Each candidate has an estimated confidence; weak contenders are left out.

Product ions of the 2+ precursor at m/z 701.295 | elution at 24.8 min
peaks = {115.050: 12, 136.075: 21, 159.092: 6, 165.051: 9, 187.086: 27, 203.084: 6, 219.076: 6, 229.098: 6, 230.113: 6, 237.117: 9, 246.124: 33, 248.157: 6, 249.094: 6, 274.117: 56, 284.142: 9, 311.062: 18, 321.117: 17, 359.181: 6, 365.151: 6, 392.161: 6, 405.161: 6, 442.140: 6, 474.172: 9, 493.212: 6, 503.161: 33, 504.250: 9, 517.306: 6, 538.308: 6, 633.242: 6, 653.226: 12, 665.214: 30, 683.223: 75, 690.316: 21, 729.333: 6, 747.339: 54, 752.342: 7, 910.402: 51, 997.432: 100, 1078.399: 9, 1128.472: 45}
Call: SWMSYGGETNNR
Estimated probability: 99%
Other candidates: none close
Chemical formula: C58H84N18O21S; Calculated monoisotopic mass: 1400.5779 Da; Share of listed intensity explained: 55%; Bonds covered: 6 of 11; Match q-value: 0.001; Source protein: Phenolic glucoside malonyltransferase 1-like (LOC101510753, A0A1S2XHK1); Location: 220-231
Ion assignments: int. GG 115.050; immonium Y 136.075; immonium W 159.092; a2 246.124; b2 274.117; b3 405.161; y4 504.250; y6 690.316; y7-H2O 729.333; y7 747.339; y8 910.402; y9 997.432; y10 1128.472

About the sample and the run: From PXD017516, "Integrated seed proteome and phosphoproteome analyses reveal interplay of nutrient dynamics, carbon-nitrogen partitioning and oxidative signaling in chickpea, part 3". Organism of origin: Cicer arietinum. Enzymatic digestion was performed using trypsin. For these measurements the instrument was TripleTOF 6600.